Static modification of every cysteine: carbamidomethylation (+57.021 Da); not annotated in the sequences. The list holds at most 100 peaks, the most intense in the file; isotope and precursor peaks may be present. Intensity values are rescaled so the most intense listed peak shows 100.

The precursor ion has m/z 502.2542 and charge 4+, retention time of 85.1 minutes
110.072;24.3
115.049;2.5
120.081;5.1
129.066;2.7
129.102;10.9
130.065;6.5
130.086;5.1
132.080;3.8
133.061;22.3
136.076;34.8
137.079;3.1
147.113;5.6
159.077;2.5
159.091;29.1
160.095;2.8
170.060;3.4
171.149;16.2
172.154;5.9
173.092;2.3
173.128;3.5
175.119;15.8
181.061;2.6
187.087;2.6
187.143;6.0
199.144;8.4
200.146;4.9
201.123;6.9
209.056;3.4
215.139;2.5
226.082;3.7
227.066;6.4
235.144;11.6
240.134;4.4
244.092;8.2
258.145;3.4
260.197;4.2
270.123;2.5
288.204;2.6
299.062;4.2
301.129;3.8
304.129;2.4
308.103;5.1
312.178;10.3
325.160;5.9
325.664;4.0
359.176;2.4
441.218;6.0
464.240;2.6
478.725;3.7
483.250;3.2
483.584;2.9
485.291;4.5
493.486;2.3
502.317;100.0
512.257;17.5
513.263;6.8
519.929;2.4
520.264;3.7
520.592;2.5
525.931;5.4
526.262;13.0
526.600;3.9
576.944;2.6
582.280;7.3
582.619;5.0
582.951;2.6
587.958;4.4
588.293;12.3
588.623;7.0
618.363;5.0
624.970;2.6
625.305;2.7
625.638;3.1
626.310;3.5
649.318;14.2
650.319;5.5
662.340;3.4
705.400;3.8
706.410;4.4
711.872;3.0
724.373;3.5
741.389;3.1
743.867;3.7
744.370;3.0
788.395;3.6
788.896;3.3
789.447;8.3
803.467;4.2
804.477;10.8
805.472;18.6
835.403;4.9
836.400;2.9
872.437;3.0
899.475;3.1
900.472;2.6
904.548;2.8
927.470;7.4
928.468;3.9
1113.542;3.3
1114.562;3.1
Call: VYGTVYHM(+15.99)IHGNPFNLK
Probability correct: 99%
Modifications: oxidation on M8
Elemental formula: C93H136N24O24S
Precursor error: -0.2 ppm
Protein match: Glycine N-acyltransferase (Glyat, Q91XE0)
Protein positions: 28-44
Protein's organism: Mus musculus
Peak annotations: {"147.113": "y1 +K", "260.197": "y2 +L", "618.363": "y5 +PFN", "662.340": "y11^2", "743.867": "y12^2 +Y", "872.437": "y15^2 +GTV", "129.102": "y1-H2O", "130.086": "y1-NH3", "711.872": "y12-CH4SO^2", "235.144": "a2", "240.134": "int GTV-H2O", "258.145": "int GTV", "110.072": "immonium H", "120.081": "immonium F", "136.076": "immonium Y", "137.079": "immonium Y M+1", "744.370": "y12^2 M+1"}

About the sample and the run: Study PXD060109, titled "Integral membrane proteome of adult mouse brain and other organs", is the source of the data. The sample was sourced from Mus musculus. Recorded for this sample: genotype: wild type; material: kidney; extract: integral membrane fraction (carbonate-extracted); time: adult. The digestion used trypsin.